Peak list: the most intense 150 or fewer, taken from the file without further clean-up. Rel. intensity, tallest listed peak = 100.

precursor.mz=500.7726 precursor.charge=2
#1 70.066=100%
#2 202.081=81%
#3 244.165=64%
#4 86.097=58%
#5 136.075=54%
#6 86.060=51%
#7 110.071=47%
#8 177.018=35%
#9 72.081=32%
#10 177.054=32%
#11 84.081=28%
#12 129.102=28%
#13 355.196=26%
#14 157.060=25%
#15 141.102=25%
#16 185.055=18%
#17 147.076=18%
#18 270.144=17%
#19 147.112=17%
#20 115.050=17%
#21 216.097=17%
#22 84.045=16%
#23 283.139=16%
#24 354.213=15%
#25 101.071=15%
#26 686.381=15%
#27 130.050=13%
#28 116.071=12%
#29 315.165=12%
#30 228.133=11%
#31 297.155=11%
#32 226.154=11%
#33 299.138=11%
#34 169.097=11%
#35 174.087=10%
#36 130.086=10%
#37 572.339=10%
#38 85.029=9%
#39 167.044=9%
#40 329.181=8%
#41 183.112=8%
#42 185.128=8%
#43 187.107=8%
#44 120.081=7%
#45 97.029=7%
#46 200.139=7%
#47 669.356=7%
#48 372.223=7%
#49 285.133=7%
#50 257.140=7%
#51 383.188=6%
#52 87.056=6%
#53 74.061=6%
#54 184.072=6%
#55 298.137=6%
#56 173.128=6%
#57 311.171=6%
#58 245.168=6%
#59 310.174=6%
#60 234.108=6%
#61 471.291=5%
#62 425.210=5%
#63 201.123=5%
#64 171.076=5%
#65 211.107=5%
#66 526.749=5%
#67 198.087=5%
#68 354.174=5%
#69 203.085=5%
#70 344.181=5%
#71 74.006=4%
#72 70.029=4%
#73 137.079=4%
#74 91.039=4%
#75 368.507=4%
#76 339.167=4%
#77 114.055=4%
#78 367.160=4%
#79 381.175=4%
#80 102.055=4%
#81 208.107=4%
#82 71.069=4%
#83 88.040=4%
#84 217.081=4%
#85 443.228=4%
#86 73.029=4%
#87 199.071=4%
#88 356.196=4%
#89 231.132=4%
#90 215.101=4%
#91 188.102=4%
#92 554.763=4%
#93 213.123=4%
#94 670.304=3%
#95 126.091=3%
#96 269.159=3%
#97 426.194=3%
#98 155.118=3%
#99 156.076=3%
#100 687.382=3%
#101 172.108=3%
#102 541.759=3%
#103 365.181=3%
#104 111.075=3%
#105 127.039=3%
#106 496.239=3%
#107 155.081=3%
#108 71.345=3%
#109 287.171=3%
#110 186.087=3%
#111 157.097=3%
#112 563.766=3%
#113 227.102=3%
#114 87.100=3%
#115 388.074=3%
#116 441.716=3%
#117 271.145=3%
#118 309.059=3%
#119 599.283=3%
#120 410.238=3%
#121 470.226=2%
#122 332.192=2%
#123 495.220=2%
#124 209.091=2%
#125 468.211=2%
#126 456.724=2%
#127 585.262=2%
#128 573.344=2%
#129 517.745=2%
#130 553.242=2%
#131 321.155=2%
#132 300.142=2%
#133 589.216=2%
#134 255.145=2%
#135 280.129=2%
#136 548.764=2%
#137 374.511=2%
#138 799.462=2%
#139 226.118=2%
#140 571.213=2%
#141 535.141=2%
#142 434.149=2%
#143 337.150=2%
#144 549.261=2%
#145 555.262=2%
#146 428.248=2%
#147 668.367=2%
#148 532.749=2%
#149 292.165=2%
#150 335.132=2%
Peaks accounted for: {"70.07": "imm. P", "71.07": "imm. P isotope", "72.08": "imm. V", "74.06": "imm. T", "84.05": "imm. Q-NH3", "84.08": "imm. K-NH3", "86.10": "imm. L/I", "87.06": "imm. N", "87.10": "imm. L/I isotope", "101.07": "imm. Q", "129.10": "y1-H2O", "130.09": "y1-NH3", "147.11": "y1", "174.09": "a2", "184.07": "b2-H2O", "185.06": "b2-NH3", "202.08": "b2", "203.09": "b2 isotope", "226.15": "y2-H2O", "244.17": "y2", "245.17": "y2 isotope", "287.17": "a3", "297.16": "b3-H2O", "298.14": "b3-NH3", "311.17": "int(INT-H2O)", "315.17": "b3", "329.18": "int(INT)", "354.21": "y3-H2O", "355.20": "y3-NH3", "356.20": "y3-NH3 isotope", "372.22": "y3", "428.25": "int(INTV)", "471.29": "y4", "572.34": "y5", "573.34": "y5 isotope", "668.37": "y6-H2O", "669.36": "y6-NH3", "686.38": "y6", "687.38": "y6 isotope", "799.46": "y7"}
Candidate: SNINTVQPK, near certain
PTMs: none
Formula: C42H73N13O15
Intensity explained: 47%
Bonds covered: 7 of 8
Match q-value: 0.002
Termini: one end was not made by the enzyme
Order not shown by the fragments: S1-N2

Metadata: Derived from Aspergillus niger. Experimental condition: extract: tryptic peptides. Digest: trypsin. Instrument: Q Exactive.